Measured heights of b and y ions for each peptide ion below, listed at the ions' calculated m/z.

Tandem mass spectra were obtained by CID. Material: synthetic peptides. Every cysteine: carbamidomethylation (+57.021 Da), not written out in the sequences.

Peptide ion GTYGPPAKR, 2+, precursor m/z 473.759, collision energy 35
159.076;4 [b2] / 175.119;17 [y1] / 236.156;3 [y4(2+)] / 284.682;8 [y5(2+)] / 303.214;3 [y2] / 313.193;13 [y6(2+)] / 374.251;4 [y3] / 379.161;18 [b4]
386.703;4 [b8(2+)] / 394.724;100 [y7(2+)] / 445.248;13 [y8(2+)] / 568.357;69 [y5] / 625.378;50 [y6] / 644.304;3 [b7] / 772.399;6 [b8] / 788.441;9 [y7]

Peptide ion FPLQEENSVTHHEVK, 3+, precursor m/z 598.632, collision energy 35
245.128;3 [b2] / 246.181;11 [y2] / 256.645;1 [y4(2+)] / 325.174;1 [y5(2+)] / 358.213;2 [b3] / 375.698;4 [y6(2+)] / 425.233;1 [y7(2+)] / 486.271;2 [b4]
512.283;5 [y4] / 525.770;4 [y9(2+)] / 590.291;2 [y10(2+)] / 615.314;1 [b5] / 641.807;2 [b11(2+)] / 649.342;5 [y5] / 654.813;14 [y11(2+)] / 710.336;16 [b12(2+)]
744.356;2 [b6] / 750.389;19 [y6] / 775.384;100 [y13(2+)] / 824.392;40 [b14(2+)] / 849.458;2 [y7] / 858.399;1 [b7] / 936.490;1 [y8] / 945.431;4 [b8]
1044.500;1 [b9] / 1050.533;1 [y9] / 1145.547;1 [b10] / 1179.575;1 [y10] / 1282.606;1 [b11] / 1308.618;1 [y11]

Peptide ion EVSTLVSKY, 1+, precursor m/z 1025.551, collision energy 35
310.176;7 [y2] / 316.150;5 [b3] / 397.208;49 [y3] / 417.198;10 [b4] / 496.277;60 [y4] / 530.282;96 [b5] / 609.361;28 [y5] / 629.350;100 [b6]
710.408;27 [y6] / 716.383;40 [b7] / 797.440;58 [y7] / 844.477;95 [b8] / 896.509;22 [y8]

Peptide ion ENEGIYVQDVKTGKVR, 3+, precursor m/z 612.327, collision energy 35
175.119;1 [y1] / 230.156;1 [y4(2+)] / 244.093;1 [b2] / 274.187;1 [y2] / 280.679;1 [y5(2+)] / 344.727;2 [y6(2+)] / 373.135;1 [b3] / 394.261;5 [y7(2+)]
402.282;1 [y3] / 430.157;1 [b4] / 451.775;4 [y8(2+)] / 459.304;1 [y4] / 515.804;11 [y9(2+)] / 543.241;2 [b5] / 560.352;2 [y5] / 565.338;22 [y10(2+)]
638.314;3 [b11(2+)] / 646.870;100 [y11(2+)] / 688.446;6 [y6] / 703.412;13 [y12(2+)] / 706.304;1 [b6] / 731.922;42 [y13(2+)] / 781.396;1 [b14(2+)] / 787.515;6 [y7]
796.444;19 [y14(2+)] / 805.373;1 [b7] / 830.931;1 [b15(2+)] / 853.465;1 [y15(2+)] / 902.542;1 [y8] / 933.431;1 [b8] / 1030.600;1 [y9] / 1048.458;1 [b9]
1129.669;1 [y10] / 1147.527;1 [b10] / 1275.622;1 [b11]

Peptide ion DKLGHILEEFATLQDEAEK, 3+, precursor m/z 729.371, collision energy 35
244.129;4 [b2] / 276.150;3 [b5(2+)] / 276.155;3 [y2] / 296.135;1 [y5(2+)] / 332.692;1 [b6(2+)] / 347.193;5 [y3] / 357.213;2 [b3] / 360.164;1 [y6(2+)]
389.235;3 [b7(2+)] / 414.235;1 [b4] / 416.706;5 [y7(2+)] / 453.756;4 [b8(2+)] / 467.230;7 [y8(2+)] / 476.235;8 [y4] / 502.748;6 [y9(2+)] / 518.277;12 [b9(2+)]
551.294;5 [b5] / 576.283;6 [y10(2+)] / 591.262;70 [y5] / 591.811;70 [b10(2+)] / 627.330;100 [b11(2+)] / 640.804;1 [y11(2+)] / 664.378;13 [b6] / 677.854;68 [b12(2+)]
705.325;3 [y12(2+)] / 719.321;82 [y6] / 734.396;3 [b13(2+)] / 761.867;2 [y13(2+)] / 777.462;9 [b7] / 798.425;47 [b14(2+)] / 818.409;1 [y14(2+)] / 832.405;40 [y7]
855.938;13 [b15(2+)] / 886.939;1 [y15(2+)] / 906.504;13 [b8] / 915.449;5 [y16(2+)] / 920.460;17 [b16(2+)] / 933.452;64 [y8] / 955.978;16 [b17(2+)] / 971.991;14 [y17(2+)]
1004.490;31 [y9] / 1020.500;40 [b18(2+)] / 1035.547;10 [b9] / 1151.558;6 [y10] / 1182.615;7 [b10] / 1253.652;9 [b11] / 1280.600;2 [y11] / 1354.700;2 [b12]
1409.643;1 [y12] / 1467.784;1 [b13] / 1522.727;1 [y13] / 1595.843;1 [b14]

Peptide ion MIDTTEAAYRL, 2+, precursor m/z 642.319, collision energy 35
245.132;4 [b2] / 288.203;7 [y2] / 297.174;2 [y5(2+)] / 360.159;2 [b3] / 412.219;2 [y7(2+)] / 451.266;11 [y3] / 461.206;3 [b4] / 520.256;2 [y9(2+)]
522.303;10 [y4] / 562.254;13 [b5] / 576.771;100 [b10(2+)] / 576.798;100 [y10(2+)] / 593.341;13 [y5] / 691.297;5 [b6] / 722.383;10 [y6] / 762.334;3 [b7]
823.431;7 [y7] / 833.371;6 [b8] / 924.479;6 [y8] / 996.434;5 [b9] / 1039.505;24 [y9] / 1152.535;2 [b10] / 1152.589;2 [y10]

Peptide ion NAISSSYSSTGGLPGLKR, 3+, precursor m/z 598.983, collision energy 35
175.119;1 [y1] / 186.087;2 [b2] / 237.163;1 [y4(2+)] / 285.690;1 [y5(2+)] / 299.171;11 [b3] / 303.214;1 [y2] / 342.232;1 [y6(2+)] / 386.203;1 [b4]
399.253;1 [y8(2+)] / 416.298;1 [y3] / 449.777;1 [y9(2+)] / 473.235;1 [b5] / 473.319;1 [y4] / 493.293;1 [y10(2+)] / 536.809;4 [y11(2+)] / 560.267;1 [b6]
570.372;1 [y5] / 618.341;4 [y12(2+)] / 661.857;5 [y13(2+)] / 683.456;1 [y6] / 705.373;11 [y14(2+)] / 723.331;1 [b7] / 740.478;2 [y7] / 748.889;100 [y15(2+)]
797.499;1 [y8] / 805.431;74 [y16(2+)] / 810.363;1 [b8] / 840.949;1 [y17(2+)] / 898.547;1 [y9] / 985.579;1 [y10] / 998.443;1 [b10] / 1055.464;1 [b11]
1072.611;1 [y11] / 1225.570;1 [b13] / 1322.622;1 [b14] / 1322.706;1 [y13]

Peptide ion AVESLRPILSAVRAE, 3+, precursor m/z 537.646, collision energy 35
171.113;8 [b2] / 219.098;1 [y2] / 237.637;1 [y4(2+)] / 273.156;1 [y5(2+)] / 300.155;3 [b3] / 316.672;6 [y6(2+)] / 328.690;3 [b6(2+)] / 373.214;3 [y7(2+)]
375.199;3 [y3] / 377.216;1 [b7(2+)] / 387.187;2 [b4] / 433.758;5 [b8(2+)] / 474.267;24 [y4] / 478.282;8 [y9(2+)] / 490.300;20 [b9(2+)] / 500.271;3 [b5]
545.304;9 [y5] / 556.333;12 [y10(2+)] / 569.335;6 [b11(2+)] / 612.875;8 [y11(2+)] / 618.869;3 [b12(2+)] / 632.336;23 [y6] / 656.373;48 [b6] / 656.391;48 [y12(2+)]
696.920;3 [b13(2+)] / 720.912;100 [y13(2+)] / 732.438;4 [b14(2+)] / 745.420;4 [y7] / 753.425;1 [b7] / 770.446;1 [y14(2+)] / 858.504;1 [y8] / 866.509;5 [b8]
955.557;2 [y9] / 979.594;4 [b9] / 1066.625;1 [b10] / 1137.663;1 [b11]